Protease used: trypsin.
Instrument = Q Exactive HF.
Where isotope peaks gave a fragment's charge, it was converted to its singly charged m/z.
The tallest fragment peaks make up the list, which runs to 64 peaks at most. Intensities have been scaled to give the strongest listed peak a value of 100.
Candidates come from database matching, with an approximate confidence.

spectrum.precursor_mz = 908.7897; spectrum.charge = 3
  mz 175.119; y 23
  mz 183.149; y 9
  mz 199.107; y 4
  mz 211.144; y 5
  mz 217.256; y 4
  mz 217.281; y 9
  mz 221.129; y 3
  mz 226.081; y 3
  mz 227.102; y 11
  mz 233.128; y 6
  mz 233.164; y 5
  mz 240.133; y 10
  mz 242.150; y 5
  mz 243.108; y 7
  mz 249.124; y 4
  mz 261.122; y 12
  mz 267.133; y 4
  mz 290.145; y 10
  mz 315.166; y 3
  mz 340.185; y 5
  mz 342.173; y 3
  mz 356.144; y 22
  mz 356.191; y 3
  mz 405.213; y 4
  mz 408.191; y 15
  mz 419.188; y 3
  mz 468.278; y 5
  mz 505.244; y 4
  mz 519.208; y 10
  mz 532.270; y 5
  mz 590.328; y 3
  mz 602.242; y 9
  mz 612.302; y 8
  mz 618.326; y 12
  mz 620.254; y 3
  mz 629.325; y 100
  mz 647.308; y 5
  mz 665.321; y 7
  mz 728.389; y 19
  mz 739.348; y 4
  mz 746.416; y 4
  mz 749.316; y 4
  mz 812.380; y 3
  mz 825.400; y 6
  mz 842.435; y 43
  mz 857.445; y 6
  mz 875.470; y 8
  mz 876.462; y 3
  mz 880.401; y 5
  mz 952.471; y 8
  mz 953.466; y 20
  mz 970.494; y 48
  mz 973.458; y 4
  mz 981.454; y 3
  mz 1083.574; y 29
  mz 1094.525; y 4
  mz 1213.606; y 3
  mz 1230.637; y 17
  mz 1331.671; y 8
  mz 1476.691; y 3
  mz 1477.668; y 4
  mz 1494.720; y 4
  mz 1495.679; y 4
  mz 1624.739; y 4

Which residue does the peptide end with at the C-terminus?
R, that is, arginine.

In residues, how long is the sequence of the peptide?
Length: 22 residues.

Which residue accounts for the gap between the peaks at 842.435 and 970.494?
A gap of 128.059 fits glutamine (Q), residue mass 128.059.

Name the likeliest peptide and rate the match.
EKPYFPIPEEYTFIQNVPLEDR
Posterior probability: 99%

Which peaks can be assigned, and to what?
629.325 y5
970.494 y8
842.435 y7
1083.574 y9
175.119 y1
356.144 internal PEE
953.466 y8-17
728.389 y6
1230.637 y10
408.191 internal PYF
618.326 internal PYFPI
261.122 internal PY
227.102 internal PE
290.145 y2
240.133 b2-18
519.208 internal PEEY
183.149 internal PI-28
952.471 y8-18
612.302 y5-17
875.470 b7
665.321 b5
243.108 internal QN
233.128 internal PY-28
825.400 y7-17
857.445 b7-18
532.270 y4
211.144 internal PI
647.308 b5-18
242.150 internal IQ
340.185 internal IPE
249.124 internal TF
1624.739 b13-17
199.107 internal PE-28
739.348 b12-17^2
505.244 internal PYFP
1494.720 b12
1477.668 b12-17
1213.606 y10-17
221.129 internal TF-28
342.173 internal QNV
419.188 y3
620.254 internal PEEYT
315.166 y5^2
356.191 y6-17^2
1476.691 b12-18
812.380 b13-18^2

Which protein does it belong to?
Heterogeneous nuclear ribonucleoprotein U (HNRNPU, Q00839), residues 463 to 484.

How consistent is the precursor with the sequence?
A theoretical m/z of 908.7900 puts the error at -0.4 ppm.

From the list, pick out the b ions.
b5, b7 and b12.